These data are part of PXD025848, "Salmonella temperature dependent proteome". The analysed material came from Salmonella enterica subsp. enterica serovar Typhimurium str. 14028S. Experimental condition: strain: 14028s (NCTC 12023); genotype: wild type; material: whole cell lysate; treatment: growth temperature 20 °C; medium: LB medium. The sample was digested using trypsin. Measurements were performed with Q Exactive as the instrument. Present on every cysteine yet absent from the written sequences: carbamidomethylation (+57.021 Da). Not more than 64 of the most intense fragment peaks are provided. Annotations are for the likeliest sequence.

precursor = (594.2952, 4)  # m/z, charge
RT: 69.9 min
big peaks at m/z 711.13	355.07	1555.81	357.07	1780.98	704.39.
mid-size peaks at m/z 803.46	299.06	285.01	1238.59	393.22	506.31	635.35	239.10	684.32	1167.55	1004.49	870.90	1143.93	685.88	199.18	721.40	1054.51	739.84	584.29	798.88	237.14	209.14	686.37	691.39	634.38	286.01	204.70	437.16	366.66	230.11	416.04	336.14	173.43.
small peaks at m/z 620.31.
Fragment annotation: 704.39 (y5), 1238.59 (y10), 393.22 (b4), 506.31 (b5), 684.32 (y11^2), 1167.55 (y9), 1004.49 (y8), 870.90 (y15^2), 739.84 (y12-NH3^2), 584.29 (y9^2), 798.88 (y13^2), 237.14 (b2), 209.14 (a2), 686.37 (y5-H2O), 691.39 (b7)
Match: HVGVLQGSTQEAYANDNWRTK
Confidence: 0.99
PTMs: none
Matched intensity: 29%
Backbone bonds with an ion: 11 of 20
Observed mass: 2373.152 Da
Order taken from the database: H1-V2, G3-V4, T9-Q10, A14-D16, N17-K21